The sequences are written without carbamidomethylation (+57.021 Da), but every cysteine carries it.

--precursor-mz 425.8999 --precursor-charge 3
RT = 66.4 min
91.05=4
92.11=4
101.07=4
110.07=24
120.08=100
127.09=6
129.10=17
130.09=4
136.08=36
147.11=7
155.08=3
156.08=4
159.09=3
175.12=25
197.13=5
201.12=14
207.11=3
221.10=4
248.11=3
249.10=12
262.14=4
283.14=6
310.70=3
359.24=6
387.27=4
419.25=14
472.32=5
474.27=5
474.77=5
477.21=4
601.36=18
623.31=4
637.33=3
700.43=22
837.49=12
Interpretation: FYQHVELLAR (99%)
Mods: none | Error: +0.6 ppm | Explained intensity: 71% | Backbone bonds with an ion: 6 of 9 | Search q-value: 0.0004 | Source protein: protein-tyrosine-phosphatase (MEDL_7018, A0A8S3Q5G3) | Organism: Mytilus edulis | Observed mass: 1274.678 Da | Order not shown by the fragments: F1-Q3, L8-A9
Explained peaks: 175.12 is y1, 359.24 is y3, 472.32 is y4, 601.36 is y5, 700.43 is y6, 837.49 is y7, 419.25 is y7(2+), 474.27 is y8-H2O(2+), 474.77 is y8-NH3(2+), 283.14 is a2, 101.07 is Imm-Q, 110.07 is Imm-H, 120.08 is Imm-F, 136.08 is Imm-Y

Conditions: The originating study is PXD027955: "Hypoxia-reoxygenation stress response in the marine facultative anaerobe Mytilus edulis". Source species: Mytilus edulis. The sample: material: digestive gland mitochondria; extract: phosphoprotein enrichment; treatment: normoxic control. Proteolysis was carried out with trypsin. Instrument | Q Exactive.